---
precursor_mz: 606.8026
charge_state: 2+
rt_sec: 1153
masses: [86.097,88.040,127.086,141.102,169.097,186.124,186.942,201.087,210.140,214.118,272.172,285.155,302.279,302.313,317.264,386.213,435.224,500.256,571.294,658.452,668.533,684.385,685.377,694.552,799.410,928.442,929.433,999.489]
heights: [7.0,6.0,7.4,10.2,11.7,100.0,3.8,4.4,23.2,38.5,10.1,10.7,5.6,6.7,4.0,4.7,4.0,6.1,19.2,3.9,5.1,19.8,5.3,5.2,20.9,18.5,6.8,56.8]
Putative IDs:
* NVAEDIANNPR (secure)
Chemical formula: C49H81N17O19
Calculated mass: 1211.5895 Da
Explained intensity: 76%
Cleavages seen: 8 of 10
Protein: Uncharacterized protein (G6F51_010061, A0A9P6Y2J3)
Taxon: Rhizopus oryzae
Observed mass: 1211.591 Da
Fragment ions: {"186.124": "a2", "999.489": "y9", "214.118": "b2", "799.410": "y7", "684.385": "y6", "571.294": "y5", "928.442": "y8", "285.155": "b3", "272.172": "y2", "86.097": "imm(L/I)", "500.256": "y4", "88.040": "imm(D)", "386.213": "y3", "201.087": "AE internal"}

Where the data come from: Species listed for the study: Hordeum vulgare and Rhizopus arrhizus. The sample: treatment: solid-state fermentation with Rhizopus oryzae; material: brewer's spent grain. The peptides result from digestion with trypsin. Measured on Q Exactive HF (HCD).